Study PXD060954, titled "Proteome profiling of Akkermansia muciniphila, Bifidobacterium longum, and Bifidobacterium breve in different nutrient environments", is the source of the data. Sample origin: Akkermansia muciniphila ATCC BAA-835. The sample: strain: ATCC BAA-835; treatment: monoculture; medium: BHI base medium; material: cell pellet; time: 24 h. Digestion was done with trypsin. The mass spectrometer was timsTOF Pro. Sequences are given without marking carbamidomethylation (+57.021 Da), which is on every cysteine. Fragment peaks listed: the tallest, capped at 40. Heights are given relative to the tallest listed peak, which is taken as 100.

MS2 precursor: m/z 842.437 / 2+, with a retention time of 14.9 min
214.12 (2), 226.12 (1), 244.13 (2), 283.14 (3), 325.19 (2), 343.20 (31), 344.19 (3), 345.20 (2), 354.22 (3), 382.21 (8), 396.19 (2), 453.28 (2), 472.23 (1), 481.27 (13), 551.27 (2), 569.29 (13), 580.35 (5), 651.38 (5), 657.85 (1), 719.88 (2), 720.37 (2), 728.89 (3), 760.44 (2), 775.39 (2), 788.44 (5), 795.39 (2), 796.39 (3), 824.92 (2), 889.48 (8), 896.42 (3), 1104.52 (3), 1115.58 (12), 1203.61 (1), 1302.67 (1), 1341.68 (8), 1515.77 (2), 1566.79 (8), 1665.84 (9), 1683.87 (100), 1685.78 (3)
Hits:
1. PANVVVAHTPEPEPQV (confidence 99%)
Calculated monoisotopic mass: 1682.8628 Da; Cleavages seen: 13 of 15; Source protein: Protein GrpE (grpE, B2UL08); Position in protein: 169-184; Protein's organism: Akkermansia muciniphila; Observed mass: 1682.859 Da; Order taken from the database: P1-A2, P10-E11
Peaks accounted for:
p 1683.87
y(3) 343.20
y(5) 569.29
b(5) 481.27
b(11) 1115.58
b(4) 382.21
b(9) 889.48
b(15) 1566.79
b(13) 1341.68
b(7) 651.38
b(6) 580.35
b(8) 788.44
b(3) 283.14
y(8) 896.42
y(10) 1104.52
b(14)^2 719.88
y(7) 795.39
y(14) 1515.77
a(5) 453.28
y(3)-18 325.19
a(8) 760.44
y(5)-18 551.27
b(15)-17^2 775.39
y(11) 1203.61
y(4) 472.23
internal-PQ 226.12
y(12) 1302.67